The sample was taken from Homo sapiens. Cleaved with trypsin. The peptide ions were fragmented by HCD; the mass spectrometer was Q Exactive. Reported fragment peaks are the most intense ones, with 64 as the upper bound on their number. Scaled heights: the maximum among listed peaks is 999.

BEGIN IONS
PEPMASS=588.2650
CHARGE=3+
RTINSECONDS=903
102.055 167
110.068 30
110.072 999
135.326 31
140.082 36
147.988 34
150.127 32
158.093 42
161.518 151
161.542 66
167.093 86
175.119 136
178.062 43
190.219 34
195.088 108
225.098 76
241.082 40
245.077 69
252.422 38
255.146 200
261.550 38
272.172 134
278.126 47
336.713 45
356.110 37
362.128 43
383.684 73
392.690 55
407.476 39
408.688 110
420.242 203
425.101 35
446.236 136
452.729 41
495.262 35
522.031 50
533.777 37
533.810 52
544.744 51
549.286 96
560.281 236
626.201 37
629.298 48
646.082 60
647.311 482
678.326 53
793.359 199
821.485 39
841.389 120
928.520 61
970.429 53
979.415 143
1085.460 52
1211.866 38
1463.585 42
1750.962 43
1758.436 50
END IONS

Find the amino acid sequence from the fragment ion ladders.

Charge 3+ and m/z 588.2650 put the neutral mass of the precursor at 1761.773 Da.

y series, read from the C-terminus, beginning at water plus a proton (19.018):
y1 175.119: +156.101 = R
y2 272.172: +97.053 = P
y4 446.236: +174.064 = perhaps S + S
y5 560.281: +114.045 = N
y6 647.311: +87.030 = S
y8 841.389: +194.078 = possibly G + H (order not shown)
y9 970.429: +129.040 = E
y10 1085.460: +115.031 = D
MH+ - last y ion: 677.32 = an unassigned stretch

With a proton (1.007) as the starting point, the b ladder from the N-terminus reads:
b1 420.242: +419.235 = perhaps D, after taking off the terminal +304.21
b2 549.286: +129.044 = E
b3 678.326: +129.040 = E
b4 793.359: +115.033 = D
b6 979.415: +186.056 = possibly A + D, or E + G (order not shown)

Given the precursor mass, the b ion at 979.415 and the y ion at 841.389 break bonds that are 57.02 apart: G
Given the precursor mass, the b ion at 979.415 and the y ion at 647.311 break bonds that are 137.06 apart: H

That gives [gap 419.235]EEDEGHSN[gap 174.064]PR; these steps do not settle the rest.

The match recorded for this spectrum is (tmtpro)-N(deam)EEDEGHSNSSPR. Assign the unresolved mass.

419.235 = (tmtpro)-N(deam) (calculated 419.234)
174.064 = SS (calculated 174.064)
Its calculated mass is 1761.773 Da, and the precursor gives 1761.773.

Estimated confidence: 0.99
Peak annotations: immonium H = 110.072, y6 = 647.311, y5 = 560.281, b1 = 420.242, y2-NH3 = 255.146, b4 = 793.359, immonium E = 102.055, b6 = 979.415, y1 = 175.119, y4 = 446.236, y2 = 272.172, y8 = 841.389, int. GH = 195.088, b2 = 549.286, int. GH-CO = 167.093, int. HS = 225.098, y7-H2O++ = 383.684, int. ED = 245.077, y7++ = 392.690, b3 = 678.326, y9 = 970.429, y10 = 1085.460, y6-H2O = 629.298, y1-NH3 = 158.093